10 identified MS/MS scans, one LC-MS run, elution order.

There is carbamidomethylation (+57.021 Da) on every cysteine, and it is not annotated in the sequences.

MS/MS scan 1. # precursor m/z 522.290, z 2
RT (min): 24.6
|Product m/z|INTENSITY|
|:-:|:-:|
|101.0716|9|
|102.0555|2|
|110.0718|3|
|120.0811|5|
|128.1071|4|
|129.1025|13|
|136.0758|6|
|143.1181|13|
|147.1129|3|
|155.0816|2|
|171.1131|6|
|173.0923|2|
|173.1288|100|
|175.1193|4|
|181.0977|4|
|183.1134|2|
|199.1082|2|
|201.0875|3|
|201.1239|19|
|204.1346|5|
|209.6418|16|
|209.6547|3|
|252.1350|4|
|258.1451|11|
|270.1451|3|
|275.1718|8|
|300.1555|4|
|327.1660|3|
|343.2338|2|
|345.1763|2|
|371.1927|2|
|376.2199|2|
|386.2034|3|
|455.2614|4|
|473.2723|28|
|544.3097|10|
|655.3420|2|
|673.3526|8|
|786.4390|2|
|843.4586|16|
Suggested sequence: TVGIEAPTAGK, probability 99%
Formula: C45H78N12O16 | Calculated monoisotopic mass: 1042.5659 Da | Precursor neutral mass: 1042.565 Da | Residues the ladder does not order: T1-V2
What each peak is: 102.0555 = E immonium, 129.1025 = y1-H2O, 143.1181 = int(GI-CO), 147.1129 = y1, 155.0816 = int(TA-H2O), 171.1131 = int(GI), 173.0923 = int(TA), 173.1288 = a2, 181.0977 = int(PT-H2O), 183.1134 = b2-H2O, 199.1082 = int(PT), 201.0875 = int(EA), 201.1239 = b2, 204.1346 = y2, 252.1350 = int(APT-H2O), 258.1451 = b3, 270.1451 = int(APT), 275.1718 = y3, 300.1555 = int(GIE), 327.1660 = int(PTAG), 371.1927 = int(GIEA), 376.2199 = y4, 455.2614 = y5-H2O, 473.2723 = y5, 544.3097 = y6, 655.3420 = y7-H2O, 673.3526 = y7, 786.4390 = y8, 843.4586 = y9

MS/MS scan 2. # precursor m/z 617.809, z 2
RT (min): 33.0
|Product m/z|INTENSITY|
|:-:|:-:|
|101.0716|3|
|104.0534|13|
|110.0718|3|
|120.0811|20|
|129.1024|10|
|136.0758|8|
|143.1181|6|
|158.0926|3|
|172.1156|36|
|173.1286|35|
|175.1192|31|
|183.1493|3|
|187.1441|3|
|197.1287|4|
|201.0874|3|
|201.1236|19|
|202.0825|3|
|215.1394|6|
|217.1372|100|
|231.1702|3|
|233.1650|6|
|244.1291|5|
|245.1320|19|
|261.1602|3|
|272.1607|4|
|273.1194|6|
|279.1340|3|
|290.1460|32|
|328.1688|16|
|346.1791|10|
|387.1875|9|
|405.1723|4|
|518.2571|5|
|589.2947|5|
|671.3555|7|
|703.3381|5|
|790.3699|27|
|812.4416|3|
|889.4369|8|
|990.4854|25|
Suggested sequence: MITVSNAIDDR, probability 99%
Formula: C50H87N15O19S | Calculated monoisotopic mass: 1233.6023 Da | Precursor neutral mass: 1233.603 Da | Residues the ladder does not order: M1-I2
What each peak is: 104.0534 = M immonium, 158.0926 = y1-NH3, 173.1286 = int(TV-CO), 175.1192 = y1, 187.1441 = int(IT-CO), 197.1287 = int(IT-H2O), 201.1236 = int(TV), 202.0825 = int(SN), 215.1394 = int(IT), 217.1372 = a2, 245.1320 = b2, 273.1194 = y2-NH3, 290.1460 = y2, 328.1688 = b3-H2O, 346.1791 = b3, 405.1723 = y3, 518.2571 = y4, 589.2947 = y5, 703.3381 = y6, 790.3699 = y7, 812.4416 = b8-H2O, 889.4369 = y8, 990.4854 = y9

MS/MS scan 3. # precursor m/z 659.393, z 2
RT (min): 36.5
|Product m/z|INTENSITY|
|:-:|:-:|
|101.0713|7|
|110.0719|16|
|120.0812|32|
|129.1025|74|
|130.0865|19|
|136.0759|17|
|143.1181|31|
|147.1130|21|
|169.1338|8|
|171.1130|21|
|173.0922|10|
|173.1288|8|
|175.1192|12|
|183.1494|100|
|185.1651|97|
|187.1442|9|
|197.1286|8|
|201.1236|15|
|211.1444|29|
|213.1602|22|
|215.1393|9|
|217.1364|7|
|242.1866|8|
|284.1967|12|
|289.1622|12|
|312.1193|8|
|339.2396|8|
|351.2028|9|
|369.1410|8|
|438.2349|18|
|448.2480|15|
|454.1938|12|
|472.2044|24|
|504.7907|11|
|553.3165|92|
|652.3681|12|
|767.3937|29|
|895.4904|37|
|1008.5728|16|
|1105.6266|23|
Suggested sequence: LVPLKDTISGFK, probability 99%
Formula: C62H104N14O17 | Calculated monoisotopic mass: 1316.7704 Da | Precursor neutral mass: 1316.771 Da | Residues the ladder does not order: L1-V2, T7-I8, G10-F11
What each peak is: 120.0812 = F immonium, 129.1025 = y1-H2O, 130.0865 = y1-NH3, 147.1130 = y1, 169.1338 = int(VP-CO), 173.1288 = int(IS-CO), 183.1494 = int(PL-CO), 185.1651 = a2, 187.1442 = int(TI-CO), 197.1286 = int(VP), 201.1236 = int(IS), 211.1444 = int(PL), 213.1602 = b2, 215.1393 = int(TI), 242.1866 = int(LK), 339.2396 = int(PLK), 351.2028 = y3, 438.2349 = y4, 448.2480 = y8^2+, 504.7907 = y9^2+, 553.3165 = y10^2+, 652.3681 = y6, 767.3937 = y7, 895.4904 = y8, 1008.5728 = y9, 1105.6266 = y10

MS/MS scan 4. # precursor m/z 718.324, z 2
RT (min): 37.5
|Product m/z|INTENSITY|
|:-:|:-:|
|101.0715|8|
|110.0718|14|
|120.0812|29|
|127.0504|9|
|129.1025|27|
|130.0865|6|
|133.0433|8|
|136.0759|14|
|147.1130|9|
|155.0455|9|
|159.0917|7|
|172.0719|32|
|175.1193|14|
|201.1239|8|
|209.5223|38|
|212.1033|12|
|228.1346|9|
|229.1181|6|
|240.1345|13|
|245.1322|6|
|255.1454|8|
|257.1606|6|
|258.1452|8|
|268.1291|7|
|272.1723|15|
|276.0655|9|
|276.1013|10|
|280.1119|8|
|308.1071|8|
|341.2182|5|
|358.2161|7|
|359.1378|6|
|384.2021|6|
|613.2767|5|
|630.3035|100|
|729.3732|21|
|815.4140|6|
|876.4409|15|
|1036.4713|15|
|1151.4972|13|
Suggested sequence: GNLDCFVPCTPR, probability 99%
Formula: C60H94N18O19S2 | Calculated monoisotopic mass: 1434.6384 Da | Precursor neutral mass: 1434.633 Da | Residues the ladder does not order: G1-N2, P8-T10
What each peak is: 120.0812 = F immonium, 133.0433 = C(cam) immonium, 155.0455 = b2-NH3, 172.0719 = b2, 175.1193 = y1, 201.1239 = int(LD-CO), 228.1346 = int(NL), 229.1181 = int(LD), 255.1454 = y2-NH3, 257.1606 = a3, 268.1291 = b3-NH3, 272.1723 = y2, 276.0655 = int(DC), 280.1119 = int(CF-CO), 308.1071 = int(CF), 359.1378 = int(PCT), 613.2767 = y5-NH3, 630.3035 = y5, 729.3732 = y6, 876.4409 = y7, 1036.4713 = y8, 1151.4972 = y9

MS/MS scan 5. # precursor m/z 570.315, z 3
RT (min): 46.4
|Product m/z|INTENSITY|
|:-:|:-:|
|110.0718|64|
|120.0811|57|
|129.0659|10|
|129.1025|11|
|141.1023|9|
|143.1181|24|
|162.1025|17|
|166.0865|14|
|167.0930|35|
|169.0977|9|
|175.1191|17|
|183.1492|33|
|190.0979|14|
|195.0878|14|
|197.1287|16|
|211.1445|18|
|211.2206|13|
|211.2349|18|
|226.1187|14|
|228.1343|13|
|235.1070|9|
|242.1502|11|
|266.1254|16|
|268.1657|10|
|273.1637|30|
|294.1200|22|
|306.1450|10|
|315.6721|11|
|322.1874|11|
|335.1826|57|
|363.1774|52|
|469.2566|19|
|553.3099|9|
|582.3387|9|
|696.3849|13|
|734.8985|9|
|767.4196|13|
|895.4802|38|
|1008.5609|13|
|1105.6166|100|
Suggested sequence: AGLPAGHPLGAANLFFR, probability 99%
Formula: C80H121N23O19 | Calculated monoisotopic mass: 1707.9209 Da | Precursor neutral mass: 1707.923 Da | Residues the ladder does not order: A1-G2, P4-H7, G10-A11
What each peak is: 110.0718 = H immonium, 120.0811 = F immonium, 129.0659 = b2, 141.1023 = int(PA-CO), 167.0930 = int(GH-CO), 169.0977 = int(PA), 175.1191 = y1, 183.1492 = int(LP-CO), 195.0878 = int(GH), 211.1445 = int(LP), 226.1187 = int(PAG), 228.1343 = int(NL), 242.1502 = b3, 266.1254 = int(AGH), 268.1657 = int(GLP), 322.1874 = y2, 363.1774 = int(PAGH), 469.2566 = y3, 553.3099 = y10^2+, 582.3387 = y4, 696.3849 = y5, 767.4196 = y6, 895.4802 = y8, 1008.5609 = y9, 1105.6166 = y10

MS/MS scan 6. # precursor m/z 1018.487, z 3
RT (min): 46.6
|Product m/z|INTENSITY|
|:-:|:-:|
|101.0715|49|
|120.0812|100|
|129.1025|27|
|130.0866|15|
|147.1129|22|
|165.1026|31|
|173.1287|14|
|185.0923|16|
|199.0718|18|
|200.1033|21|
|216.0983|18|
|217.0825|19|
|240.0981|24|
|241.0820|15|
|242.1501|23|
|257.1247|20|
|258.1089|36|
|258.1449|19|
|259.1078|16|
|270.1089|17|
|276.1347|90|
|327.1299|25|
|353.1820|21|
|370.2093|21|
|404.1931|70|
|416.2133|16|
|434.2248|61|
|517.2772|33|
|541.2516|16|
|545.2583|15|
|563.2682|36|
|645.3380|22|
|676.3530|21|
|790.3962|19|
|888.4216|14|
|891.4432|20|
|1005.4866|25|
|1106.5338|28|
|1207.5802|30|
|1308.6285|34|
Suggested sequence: FQQLQQDLDTAQESLTTTNTNLEGTEK, probability 99%
Formula: C127H205N35O52 | Calculated monoisotopic mass: 3052.4473 Da | Precursor neutral mass: 3052.439 Da | Residues the ladder does not order: F1-Q2, Q6-D7, L8-L15, G24-E26
What each peak is: 101.0715 = Q immonium, 120.0812 = F immonium, 129.1025 = y1-H2O, 130.0866 = y1-NH3, 147.1129 = y1, 199.0718 = int(DT-H2O), 200.1033 = int(AQ), 216.0983 = int(TN), 217.0825 = int(DT), 240.0981 = int(QE-H2O), 242.1501 = int(QL), 257.1247 = int(QQ), 258.1089 = int(QE), 258.1449 = y2-H2O, 259.1078 = b2-NH3, 276.1347 = b2, 370.2093 = int(QQL), 404.1931 = b3, 416.2133 = y4-H2O, 434.2248 = y4, 517.2772 = b4, 545.2583 = y5-H2O, 563.2682 = y5, 645.3380 = b5, 676.3530 = y6, 790.3962 = y7, 888.4216 = b7, 891.4432 = y8, 1005.4866 = y9, 1106.5338 = y10, 1207.5802 = y11, 1308.6285 = y12

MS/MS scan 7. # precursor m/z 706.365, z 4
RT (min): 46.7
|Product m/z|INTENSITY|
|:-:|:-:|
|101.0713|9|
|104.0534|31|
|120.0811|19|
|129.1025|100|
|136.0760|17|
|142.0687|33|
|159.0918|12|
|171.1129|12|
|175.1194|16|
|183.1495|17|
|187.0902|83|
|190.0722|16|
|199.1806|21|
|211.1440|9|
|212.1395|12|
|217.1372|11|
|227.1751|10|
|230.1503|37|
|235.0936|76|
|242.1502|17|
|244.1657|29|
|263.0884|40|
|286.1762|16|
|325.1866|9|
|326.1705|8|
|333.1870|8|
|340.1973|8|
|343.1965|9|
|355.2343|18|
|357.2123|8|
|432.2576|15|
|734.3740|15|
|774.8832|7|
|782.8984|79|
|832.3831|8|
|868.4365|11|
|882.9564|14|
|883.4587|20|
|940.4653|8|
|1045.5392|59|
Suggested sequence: MMLGATKPIDSLPGTIRGDYCIVTGR, probability 90%
Formula: C121H204N34O37S3 | Calculated monoisotopic mass: 2821.4289 Da | Precursor neutral mass: 2821.431 Da | Residues the ladder does not order: L3-K7, P8-I9, S11-L12, G14-D19, Y20-I22, T24-G25
What each peak is: 104.0534 = M immonium, 136.0760 = Y immonium, 171.1129 = int(LG), 175.1194 = y1, 183.1495 = int(PI-CO), 211.1440 = int(PI), 212.1395 = int(TK-H2O), 230.1503 = int(TK), 235.0936 = a2, 242.1502 = int(LGA), 263.0884 = b2, 326.1705 = int(PID), 333.1870 = y3, 343.1965 = int(LGAT), 432.2576 = y4, 734.3740 = y13^2+, 782.8984 = y14^2+, 868.4365 = y7, 882.9564 = y16^2+, 883.4587 = y16^2+ isotope, 940.4653 = y17^2+, 1045.5392 = y19^2+

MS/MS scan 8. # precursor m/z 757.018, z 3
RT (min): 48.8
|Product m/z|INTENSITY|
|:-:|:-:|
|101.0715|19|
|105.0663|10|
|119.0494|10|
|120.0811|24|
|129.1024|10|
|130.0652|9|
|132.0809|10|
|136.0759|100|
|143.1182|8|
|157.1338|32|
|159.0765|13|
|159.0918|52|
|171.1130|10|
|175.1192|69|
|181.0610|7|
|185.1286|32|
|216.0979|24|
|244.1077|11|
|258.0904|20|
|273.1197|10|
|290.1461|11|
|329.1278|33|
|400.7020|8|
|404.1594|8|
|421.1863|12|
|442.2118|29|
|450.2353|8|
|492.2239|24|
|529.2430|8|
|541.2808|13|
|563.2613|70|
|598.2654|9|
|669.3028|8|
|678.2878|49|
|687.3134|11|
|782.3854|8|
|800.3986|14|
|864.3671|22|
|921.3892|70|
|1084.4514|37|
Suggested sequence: LASSPCALVASQYGWDAAMDR, probability 99%
Formula: C97H149N27O32S2 | Calculated monoisotopic mass: 2268.0303 Da | Precursor neutral mass: 2268.032 Da | Residues the ladder does not order: L1-A2, S3-A7, V9-Q12
What each peak is: 101.0715 = Q immonium, 136.0759 = Y immonium, 143.1182 = int(VA-CO), 157.1338 = a2, 159.0765 = int(AS), 159.0918 = W immonium, 171.1130 = int(VA), 175.1192 = y1, 185.1286 = b2, 216.0979 = int(SQ), 244.1077 = int(GW), 258.0904 = int(PC), 273.1197 = y2-NH3, 290.1461 = y2, 329.1278 = int(PCA), 404.1594 = y3-NH3, 421.1863 = y3, 442.2118 = int(PCAL), 492.2239 = y4, 541.2808 = int(PCALV), 563.2613 = y5, 598.2654 = b6-H2O, 669.3028 = b7-H2O, 678.2878 = y6, 687.3134 = b7, 782.3854 = b8-H2O, 800.3986 = b8, 864.3671 = y7, 921.3892 = y8, 1084.4514 = y9

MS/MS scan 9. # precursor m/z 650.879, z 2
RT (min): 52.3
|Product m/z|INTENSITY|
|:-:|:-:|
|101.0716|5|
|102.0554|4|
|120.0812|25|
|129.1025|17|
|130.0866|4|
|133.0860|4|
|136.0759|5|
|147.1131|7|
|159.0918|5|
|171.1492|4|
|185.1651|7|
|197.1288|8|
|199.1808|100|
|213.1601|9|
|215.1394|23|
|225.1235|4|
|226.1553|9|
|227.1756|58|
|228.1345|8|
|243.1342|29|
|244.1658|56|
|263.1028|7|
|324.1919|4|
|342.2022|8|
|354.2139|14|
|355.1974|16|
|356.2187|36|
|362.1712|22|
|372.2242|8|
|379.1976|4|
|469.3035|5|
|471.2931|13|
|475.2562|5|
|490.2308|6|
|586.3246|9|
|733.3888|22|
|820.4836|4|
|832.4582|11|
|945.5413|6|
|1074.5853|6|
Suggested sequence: LLELVFDVQPK, probability 99%
Formula: C62H101N13O17 | Calculated monoisotopic mass: 1299.7438 Da | Precursor neutral mass: 1299.743 Da | Residues the ladder does not order: none
What each peak is: 101.0716 = Q immonium, 102.0554 = E immonium, 120.0812 = F immonium, 129.1025 = y1-H2O, 130.0866 = y1-NH3, 147.1131 = y1, 185.1651 = int(LV-CO), 199.1808 = a2, 213.1601 = int(LV), 215.1394 = int(LE-CO), 225.1235 = int(LE-H2O), 226.1553 = y2-H2O, 227.1756 = b2, 228.1345 = int(VQ), 243.1342 = int(LE), 244.1658 = y2, 263.1028 = int(FD), 324.1919 = int(ELV-H2O), 342.2022 = int(ELV), 354.2139 = y3-H2O, 355.1974 = y3-NH3, 356.2187 = b3, 362.1712 = int(VFD), 372.2242 = y3, 469.3035 = b4, 471.2931 = y4, 475.2562 = int(LVFD), 490.2308 = int(FDVQ), 586.3246 = y5, 733.3888 = y6, 832.4582 = y7, 945.5413 = y8, 1074.5853 = y9

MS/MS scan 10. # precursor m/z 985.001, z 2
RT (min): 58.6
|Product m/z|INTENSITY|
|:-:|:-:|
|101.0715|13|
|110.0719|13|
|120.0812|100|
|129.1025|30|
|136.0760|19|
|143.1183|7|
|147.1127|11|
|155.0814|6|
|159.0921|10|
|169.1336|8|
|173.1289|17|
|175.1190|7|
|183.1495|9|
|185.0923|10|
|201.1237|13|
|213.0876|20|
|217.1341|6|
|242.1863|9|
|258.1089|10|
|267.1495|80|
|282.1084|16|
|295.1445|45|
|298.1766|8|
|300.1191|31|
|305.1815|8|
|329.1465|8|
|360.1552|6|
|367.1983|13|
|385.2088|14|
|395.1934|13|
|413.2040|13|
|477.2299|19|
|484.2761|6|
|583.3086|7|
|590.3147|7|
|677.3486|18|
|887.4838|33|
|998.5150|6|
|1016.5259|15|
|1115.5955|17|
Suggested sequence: FFFPDSIVEPISIGDSAK, probability 99%
Formula: C93H137N19O28 | Calculated monoisotopic mass: 1967.9880 Da | Precursor neutral mass: 1967.987 Da | Residues the ladder does not order: F3-I7, P10-I11, G14-D15, S16-A17
What each peak is: 120.0812 = F immonium, 129.1025 = y1-H2O, 147.1127 = y1, 185.0923 = int(PD-CO), 201.1237 = y2-NH3, 213.0876 = int(PD), 267.1495 = a2, 282.1084 = int(PDS-H2O), 295.1445 = b2, 298.1766 = int(PIS), 300.1191 = int(PDS), 305.1815 = y3, 360.1552 = int(FPD), 413.2040 = int(PDSI), 477.2299 = y5, 583.3086 = int(PISIGD), 590.3147 = y6, 677.3486 = y7, 887.4838 = y9, 998.5150 = y10-H2O, 1016.5259 = y10, 1115.5955 = y11

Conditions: This one is from Macrostomum lignano. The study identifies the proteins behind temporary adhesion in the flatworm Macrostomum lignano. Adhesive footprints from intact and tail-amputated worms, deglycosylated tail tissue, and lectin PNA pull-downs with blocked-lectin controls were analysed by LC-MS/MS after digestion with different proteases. Experimental condition: strain: DV1. Enzyme used for proteolysis: trypsin. These are HCD spectra acquired on Q Exactive.